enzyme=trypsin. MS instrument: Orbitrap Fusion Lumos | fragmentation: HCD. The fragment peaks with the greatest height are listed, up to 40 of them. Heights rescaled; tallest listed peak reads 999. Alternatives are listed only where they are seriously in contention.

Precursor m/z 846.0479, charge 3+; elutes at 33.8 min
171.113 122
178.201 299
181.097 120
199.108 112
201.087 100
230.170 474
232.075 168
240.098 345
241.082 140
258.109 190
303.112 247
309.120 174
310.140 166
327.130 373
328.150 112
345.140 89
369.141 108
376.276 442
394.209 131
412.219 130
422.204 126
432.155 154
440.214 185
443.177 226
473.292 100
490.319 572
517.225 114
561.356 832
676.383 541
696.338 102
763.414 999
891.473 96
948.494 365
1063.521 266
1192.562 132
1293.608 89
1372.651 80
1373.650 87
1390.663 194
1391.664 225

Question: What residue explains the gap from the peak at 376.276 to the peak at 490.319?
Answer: A gap of 114.043 fits asparagine (N), residue mass 114.043.

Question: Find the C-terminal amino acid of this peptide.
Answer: Lysine (K)

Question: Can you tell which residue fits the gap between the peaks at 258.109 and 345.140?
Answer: The gap comes to 87.031. The residue that fits is serine (S), residue mass 87.032.

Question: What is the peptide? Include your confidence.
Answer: EQSIC(+57.02)AAEEQPTEDGQSDANK(+229.16)
Estimated probability: 99%

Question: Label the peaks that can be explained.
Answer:
| m/z | ion |
|---|---|
| 376.276 | y1+ |
| 490.319 | y2+ |
| 561.356 | y3+ |
| 676.383 | y4+ |
| 763.414 | y5+ |
| 891.473 | y6+ |
| 948.494 | y7+ |
| 1063.521 | y8+ |
| 1192.562 | y9+ |
| 1293.608 | y10+ |
| 1390.663 | y11+ |
| 258.109 | b2+ |
| 345.140 | b3+ |
| 473.292 | y2-NH3+ |
| 1372.651 | y11-H2O+ |
| 240.098 | b2-H2O+ |
| 241.082 | b2-NH3+ |
| 327.130 | b3-H2O+ |
| 440.214 | b4-H2O+ |
| 171.113 | internal-PT-CO |
| 181.097 | internal-PT-H2O |
| 199.108 | internal-PT |
| 201.087 | internal-AE |
| 232.075 | internal-C(+57.02)A |
| 303.112 | internal-C(+57.02)AA |
| 310.140 | internal-PTE-H2O |
| 328.150 | internal-PTE |
| 432.155 | internal-C(+57.02)AAE |
| 443.177 | internal-PTED |
| 230.170 | whole tag |
| 1373.650 | y11-H2O+ iso1 |
| 1391.664 | y11+ iso1 |